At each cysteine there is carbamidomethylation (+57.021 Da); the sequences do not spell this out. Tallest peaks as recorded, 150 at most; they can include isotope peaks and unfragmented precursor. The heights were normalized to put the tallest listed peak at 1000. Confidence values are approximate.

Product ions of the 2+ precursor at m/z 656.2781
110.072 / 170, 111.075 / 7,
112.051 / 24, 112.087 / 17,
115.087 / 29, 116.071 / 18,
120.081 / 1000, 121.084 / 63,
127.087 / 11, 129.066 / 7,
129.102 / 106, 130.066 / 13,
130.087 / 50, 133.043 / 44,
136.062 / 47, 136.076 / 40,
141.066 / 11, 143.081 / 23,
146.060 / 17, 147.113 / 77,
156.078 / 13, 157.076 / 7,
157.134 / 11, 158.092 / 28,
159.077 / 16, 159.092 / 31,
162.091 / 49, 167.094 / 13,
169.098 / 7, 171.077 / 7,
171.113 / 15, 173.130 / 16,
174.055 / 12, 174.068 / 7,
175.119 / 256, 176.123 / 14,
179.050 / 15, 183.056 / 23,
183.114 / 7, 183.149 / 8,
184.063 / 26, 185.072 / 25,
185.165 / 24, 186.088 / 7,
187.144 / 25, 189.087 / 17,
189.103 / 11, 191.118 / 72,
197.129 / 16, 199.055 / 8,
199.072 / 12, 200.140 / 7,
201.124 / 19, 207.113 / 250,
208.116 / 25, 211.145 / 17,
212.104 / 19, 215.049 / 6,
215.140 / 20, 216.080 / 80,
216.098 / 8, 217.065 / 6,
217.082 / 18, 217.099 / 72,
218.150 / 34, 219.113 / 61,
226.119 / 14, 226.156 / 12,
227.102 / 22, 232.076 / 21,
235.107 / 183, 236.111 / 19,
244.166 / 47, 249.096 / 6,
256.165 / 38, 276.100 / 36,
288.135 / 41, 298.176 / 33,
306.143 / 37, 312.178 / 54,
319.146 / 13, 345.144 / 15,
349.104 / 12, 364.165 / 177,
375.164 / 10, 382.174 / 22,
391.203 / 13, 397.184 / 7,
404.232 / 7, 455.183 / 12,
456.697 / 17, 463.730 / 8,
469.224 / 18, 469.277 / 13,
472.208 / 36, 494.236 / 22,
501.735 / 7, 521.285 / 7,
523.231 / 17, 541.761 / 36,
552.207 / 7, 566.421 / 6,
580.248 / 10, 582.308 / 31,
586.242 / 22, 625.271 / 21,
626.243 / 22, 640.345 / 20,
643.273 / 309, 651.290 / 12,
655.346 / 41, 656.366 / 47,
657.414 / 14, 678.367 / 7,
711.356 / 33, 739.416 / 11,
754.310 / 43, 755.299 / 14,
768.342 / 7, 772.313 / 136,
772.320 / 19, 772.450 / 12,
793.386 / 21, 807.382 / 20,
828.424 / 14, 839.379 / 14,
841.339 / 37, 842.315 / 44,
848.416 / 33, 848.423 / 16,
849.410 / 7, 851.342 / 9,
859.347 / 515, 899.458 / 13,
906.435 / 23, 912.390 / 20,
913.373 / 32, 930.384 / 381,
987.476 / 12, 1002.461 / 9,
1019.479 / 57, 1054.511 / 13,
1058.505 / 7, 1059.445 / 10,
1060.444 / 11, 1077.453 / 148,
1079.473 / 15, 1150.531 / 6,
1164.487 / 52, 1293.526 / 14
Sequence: FSFASEGNCHR
Estimated confidence: very strong
Molecular formula: C55H78N18O18S
Theoretical neutral mass: 1310.5462 Da
Precursor mass error: -3.5 ppm
Share of listed intensity explained: 67%
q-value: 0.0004
Protein's organism: Spodoptera frugiperda
Order not fixed by the main ion series: G7-N8
Fragment matches: 175.119 (y1); 312.178 (y2); 472.208 (y3); 643.273 (y5); 772.313 (y6); 859.347 (y7); 930.384 (y8); 1077.453 (y9); 1164.487 (y10); 235.107 (b2); 382.174 (b3); 158.092 (y1-NH3); 455.183 (y3-NH3); 626.243 (y5-NH3); 754.310 (y6-H2O); 841.339 (y7-H2O); 842.315 (y7-NH3); 1059.445 (y9-H2O); 217.099 (b2-H2O); 364.165 (b3-H2O); 207.113 (a2); 141.066 (AS-H2O internal); 159.077 (AS internal); 189.087 (SE-CO internal); 191.118 (FA-CO internal); 199.072 (SE-H2O internal); 217.082 (SE internal); 219.113 (FA internal); 288.135 (SFA-H2O internal); 306.143 (SFA internal); 110.072 (imm. H); 112.087 (imm. R-NH3); 120.081 (imm. F); 133.043 (imm. C(cam)); 111.075 (imm. H M+1); 121.084 (imm. F M+1); 176.123 (y1 M+1); 208.116 (a2 M+1); 236.111 (b2 M+1); 1060.444 (y9-H2O M+1)

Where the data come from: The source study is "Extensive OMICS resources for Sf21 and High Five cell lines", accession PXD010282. The study's record names Spodoptera frugiperda and Trichoplusia ni. The sample: strain: Sf21; material: cells; extract: tryptic peptides, high pH reversed-phase prefractionated; method: MaxQuant Andromeda peak list, HCD FTMS. Digestion: trypsin. The peak lists were processed by MaxQuant, which moves fragments of known charge to their 1+ m/z.